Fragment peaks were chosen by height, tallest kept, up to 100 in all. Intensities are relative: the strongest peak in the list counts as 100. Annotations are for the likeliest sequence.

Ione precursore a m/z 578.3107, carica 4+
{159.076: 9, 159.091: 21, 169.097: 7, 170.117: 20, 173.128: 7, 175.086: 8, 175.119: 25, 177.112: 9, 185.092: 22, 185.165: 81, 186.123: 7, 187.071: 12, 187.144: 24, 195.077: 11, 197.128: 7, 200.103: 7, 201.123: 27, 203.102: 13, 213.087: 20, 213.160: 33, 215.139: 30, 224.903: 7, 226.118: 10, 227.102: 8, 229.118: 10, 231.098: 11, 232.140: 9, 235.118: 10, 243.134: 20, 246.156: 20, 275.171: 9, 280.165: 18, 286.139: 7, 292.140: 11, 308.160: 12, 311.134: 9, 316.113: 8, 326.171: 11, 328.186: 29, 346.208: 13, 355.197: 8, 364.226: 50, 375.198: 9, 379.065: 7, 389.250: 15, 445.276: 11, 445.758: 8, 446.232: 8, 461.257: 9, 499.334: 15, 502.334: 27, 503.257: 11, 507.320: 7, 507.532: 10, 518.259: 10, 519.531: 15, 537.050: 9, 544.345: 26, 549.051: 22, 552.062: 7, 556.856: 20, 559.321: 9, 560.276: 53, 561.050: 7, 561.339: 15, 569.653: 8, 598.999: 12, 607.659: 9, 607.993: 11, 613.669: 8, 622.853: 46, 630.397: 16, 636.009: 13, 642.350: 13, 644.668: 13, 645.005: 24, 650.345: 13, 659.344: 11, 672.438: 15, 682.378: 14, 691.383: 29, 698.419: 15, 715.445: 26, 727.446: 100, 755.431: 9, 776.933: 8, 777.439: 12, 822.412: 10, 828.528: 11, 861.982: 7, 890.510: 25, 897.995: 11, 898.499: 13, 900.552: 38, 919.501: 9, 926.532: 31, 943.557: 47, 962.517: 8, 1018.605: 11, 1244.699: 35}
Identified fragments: y1 (175.119) | y3 (389.250) | y4 (502.334) | y5 (630.397) | y6 (727.446) | y6(2+) (364.226) | y7 (890.510) | y7(2+) (445.758) | y8 (1018.605) | y10 (1244.699) | y10(2+) (622.853) | y11(2+) (691.383) | y11(3+) (461.257) | y12(2+) (776.933) | y14(2+) (861.982) | y15(2+) (919.501) | b2 (231.098) | y3-H2O(2+) (186.123) | y11-H2O(2+) (682.378) | b2-H2O (213.087) | b3-H2O (326.171) | a2 (203.102) | DAV internal (286.139) | EDA internal (316.113) | PEK internal (355.197) | PEKY internal (518.259) | y12(2+) 13C (777.439)
Sequences that fit:
  ETLEDAVK(carb)HPEKYPQLTIR: 85%
  other: 15%
Calculated mass: 2309.2016 Da; Mass error: +5.2 ppm; Explained intensity: 32%; Bonds covered: 13 of 18; Neutral mass: 2309.214 Da; Order not fixed by the main ion series: E1-T2, L3-E4, A6-V7, P10-E11, T17-I18

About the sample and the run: The protease used was trypsin. The fragmentation method was HCD, and the measurements were made on Q Exactive HF.